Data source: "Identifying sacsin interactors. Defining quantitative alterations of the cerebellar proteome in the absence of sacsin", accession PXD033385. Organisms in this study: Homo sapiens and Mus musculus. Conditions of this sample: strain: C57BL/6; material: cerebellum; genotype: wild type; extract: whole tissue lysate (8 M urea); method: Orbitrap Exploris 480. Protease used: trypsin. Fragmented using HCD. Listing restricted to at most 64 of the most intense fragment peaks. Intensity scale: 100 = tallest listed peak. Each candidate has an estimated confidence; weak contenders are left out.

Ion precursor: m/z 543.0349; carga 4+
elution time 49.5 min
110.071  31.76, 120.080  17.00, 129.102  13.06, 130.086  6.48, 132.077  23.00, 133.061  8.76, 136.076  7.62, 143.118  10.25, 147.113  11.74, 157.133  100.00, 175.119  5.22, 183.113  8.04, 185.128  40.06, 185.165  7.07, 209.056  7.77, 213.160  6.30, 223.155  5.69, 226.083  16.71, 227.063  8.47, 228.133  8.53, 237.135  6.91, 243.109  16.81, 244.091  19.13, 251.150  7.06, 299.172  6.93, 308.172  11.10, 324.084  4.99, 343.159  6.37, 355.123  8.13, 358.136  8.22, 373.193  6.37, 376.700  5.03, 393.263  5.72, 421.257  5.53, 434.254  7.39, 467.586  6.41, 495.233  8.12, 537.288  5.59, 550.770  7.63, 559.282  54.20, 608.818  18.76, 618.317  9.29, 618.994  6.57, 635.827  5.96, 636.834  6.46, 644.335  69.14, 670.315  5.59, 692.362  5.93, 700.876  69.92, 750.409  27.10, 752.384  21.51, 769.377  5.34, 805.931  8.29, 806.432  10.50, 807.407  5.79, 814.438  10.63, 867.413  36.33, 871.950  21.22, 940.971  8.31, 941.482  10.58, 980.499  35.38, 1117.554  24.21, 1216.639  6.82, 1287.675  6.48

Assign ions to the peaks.
Imm-H = 110.071, Imm-F = 120.080, y1-H2O = 129.102, y1-NH3 = 130.086, y1 = 147.113, a2 = 157.133, b2 = 185.128, int(VI-CO) = 185.165, int(VI) = 213.160, int(HI-CO) = 223.155, int(LN) = 228.133, int(VH) = 237.135, int(NQ) = 243.109, int(QD) = 244.091, int(HI) = 251.150, b3 = 299.172, int(AVH) = 308.172, int(DQV) = 343.159, int(NQD) = 358.136, y9+++ = 373.193, y6++ = 376.700, int(IAVH) = 421.257, y3 = 434.254, y12+++ = 467.586, y9-NH3++ = 550.770, y9++ = 559.282, y10++ = 608.818, y11-NH3++ = 635.827, y11++ = 644.335, b6 = 670.315, y12-NH3++ = 692.362, y12++ = 700.876, y13++ = 750.409, y6 = 752.384, b7 = 769.377, y14-NH3++ = 805.931, y14-NH3++ M+1 = 806.432, y14++ = 814.438, y7 = 867.413, y15++ = 871.950, y8 = 980.499, y9 = 1117.554, y10 = 1216.639, y11 = 1287.675

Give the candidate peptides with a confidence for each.
ALNQDQVIAVHIDNGFMRK [0.99]

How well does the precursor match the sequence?
Error -2.6 ppm vs. calculated m/z 543.0363.